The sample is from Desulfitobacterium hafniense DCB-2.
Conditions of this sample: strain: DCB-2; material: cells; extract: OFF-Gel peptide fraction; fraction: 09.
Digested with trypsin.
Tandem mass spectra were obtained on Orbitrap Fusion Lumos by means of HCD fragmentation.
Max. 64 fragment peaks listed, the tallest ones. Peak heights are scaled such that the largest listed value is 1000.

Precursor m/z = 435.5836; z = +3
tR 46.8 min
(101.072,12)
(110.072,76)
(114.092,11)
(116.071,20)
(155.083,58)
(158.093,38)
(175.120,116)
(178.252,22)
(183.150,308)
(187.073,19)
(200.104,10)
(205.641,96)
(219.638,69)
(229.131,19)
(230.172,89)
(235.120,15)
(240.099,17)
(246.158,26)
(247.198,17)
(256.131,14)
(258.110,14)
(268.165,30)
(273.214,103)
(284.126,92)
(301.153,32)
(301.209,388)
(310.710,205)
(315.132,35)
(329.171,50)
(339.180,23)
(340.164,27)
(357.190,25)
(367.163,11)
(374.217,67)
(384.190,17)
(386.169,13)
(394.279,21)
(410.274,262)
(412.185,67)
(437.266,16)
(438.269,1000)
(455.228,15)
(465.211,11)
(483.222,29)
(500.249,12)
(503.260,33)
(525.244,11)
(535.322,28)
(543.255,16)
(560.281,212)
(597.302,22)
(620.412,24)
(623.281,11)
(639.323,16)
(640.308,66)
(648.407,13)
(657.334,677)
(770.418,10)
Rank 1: [TMT6plex]-AHPIPGEQAR (confident, 99%)
Modified residues: a TMT 6/10/11-plex tag on the N-terminus
Theoretical neutral mass: 1303.7200 Da
Mass error: +6.9 ppm
Cleavages seen: 9 of 9
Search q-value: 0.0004
Taxon: Desulfitobacterium hafniense
Observed mass: 1303.729 Da
Order taken from the database: none
Fragment assignments:
(101.072,12) Q immonium
(110.072,76) H immonium
(114.092,11) ?
(116.071,20) ?
(155.083,58) internal PG
(158.093,38) y1-NH3+
(175.120,116) y1+
(178.252,22) ?
(183.150,308) ?
(187.073,19) internal GE
(200.104,10) internal QA
(205.641,96) ?
(219.638,69) b2++
(229.131,19) y2-NH3+
(230.172,89) whole tag
(235.120,15) internal HP
(240.099,17) internal EQ-H2O
(246.158,26) y2+
(247.198,17) ?
(256.131,14) ?
(258.110,14) internal EQ
(268.165,30) b3++
(273.214,103) a1+
(284.126,92) internal PGE
(301.153,32) ?
(301.209,388) b1+
(310.710,205) ?
(315.132,35) internal GEQ
(329.171,50) y6++
(339.180,23) ?
(340.164,27) ?
(357.190,25) y3-NH3+
(367.163,11) ?
(374.217,67) y3+
(384.190,17) ?
(386.169,13) internal GEQA
(394.279,21) ?
(410.274,262) a2+
(412.185,67) internal PGEQ
(437.266,16) ?
(438.269,1000) b2+
(455.228,15) ?
(465.211,11) ?
(483.222,29) internal PGEQA
(500.249,12) ?
(503.260,33) y4+
(525.244,11) ?
(535.322,28) b3+
(543.255,16) y5-NH3+
(560.281,212) y5+
(597.302,22) ?
(620.412,24) a4+
(623.281,11) ?
(639.323,16) y6-H2O+
(640.308,66) y6-NH3+
(648.407,13) b4+
(657.334,677) y6+
(770.418,10) y7+